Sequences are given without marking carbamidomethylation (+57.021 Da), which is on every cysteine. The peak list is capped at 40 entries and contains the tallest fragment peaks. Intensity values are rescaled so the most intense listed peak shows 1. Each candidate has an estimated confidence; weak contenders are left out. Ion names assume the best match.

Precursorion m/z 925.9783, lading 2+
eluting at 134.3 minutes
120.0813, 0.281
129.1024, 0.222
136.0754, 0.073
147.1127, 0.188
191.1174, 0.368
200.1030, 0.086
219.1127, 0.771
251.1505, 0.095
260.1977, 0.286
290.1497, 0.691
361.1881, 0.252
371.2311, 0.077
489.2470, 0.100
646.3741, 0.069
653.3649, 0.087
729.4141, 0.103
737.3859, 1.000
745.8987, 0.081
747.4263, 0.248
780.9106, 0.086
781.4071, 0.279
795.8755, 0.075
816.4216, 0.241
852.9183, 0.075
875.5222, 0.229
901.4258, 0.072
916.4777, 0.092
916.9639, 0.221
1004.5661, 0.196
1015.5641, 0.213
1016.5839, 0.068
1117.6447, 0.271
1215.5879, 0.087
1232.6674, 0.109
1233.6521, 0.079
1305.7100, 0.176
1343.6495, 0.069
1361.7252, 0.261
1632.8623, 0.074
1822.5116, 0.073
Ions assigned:
147.11	y1 +K
260.20	y2 +L
646.37	y5 +KEE
747.43	y6 +T
875.52	y7 +K
1004.57	y8 +E
1117.64	y9 +L
1232.67	y10 +D
1361.73	y11 +E
780.91	y13++ +AQ
816.42	y14++ +A
219.11	b2 +AF
290.15	b3 +A
361.19	b4 +A
489.25	b5 +Q
795.88	b14++
129.10	y1-H2O
371.23	y3-H2O
729.41	y6-H2O
191.12	a2
916.48	parent-H2O++
916.96	parent-NH3++
200.10	int. AQ
120.08	F immonium
781.41	y13++ 13C
Ranking: {"AFAAQEDLEKTKEELK isolated at M+1": "90%"}
Molecular formula: C81H132N20O29; Share of listed intensity explained: 71%; Protein match: Radixin (RDX, P35241); Location: 449-464; Protein's organism: Homo sapiens

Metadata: Organism of origin: Homo sapiens. Peptides were produced with trypsin as the protease. Fragmentation technique: HCD.